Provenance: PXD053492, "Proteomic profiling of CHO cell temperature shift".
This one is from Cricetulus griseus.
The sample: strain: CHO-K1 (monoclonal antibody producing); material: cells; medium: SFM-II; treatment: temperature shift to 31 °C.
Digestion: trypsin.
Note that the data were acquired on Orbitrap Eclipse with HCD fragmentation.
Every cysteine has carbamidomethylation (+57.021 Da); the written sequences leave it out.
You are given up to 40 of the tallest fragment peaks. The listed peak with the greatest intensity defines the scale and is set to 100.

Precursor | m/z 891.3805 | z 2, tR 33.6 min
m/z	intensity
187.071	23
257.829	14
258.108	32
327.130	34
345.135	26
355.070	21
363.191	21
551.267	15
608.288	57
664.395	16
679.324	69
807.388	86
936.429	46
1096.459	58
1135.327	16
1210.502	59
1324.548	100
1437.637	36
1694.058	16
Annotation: y13 1324.548 | y9 807.388 | y7 679.324 | y12 1210.502 | y11 1096.459 | y6 608.288 | y10 936.429 | y14 1437.637 | b4-H2O 327.130 | b3 258.108 | b4 345.135 | b2 187.071 | y3 363.191 | y5 551.267
Matches:
1. ADASLNNCEGAAGSTSEK (0.99)
PTMs: only the fixed ones | Monoisotopic mass: 1780.7534 Da | Backbone bonds with an ion: 12 of 17 | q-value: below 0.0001 | Protein: AN1-type zinc finger protein 5 (Zfand5, G3IGW8) | Residues: 69-86 | Organism: Cricetulus griseus | Precursor neutral mass: 1780.746 Da | Residues whose order the peaks leave open: A1-D2, G10-A11, S14-T15, S16-K18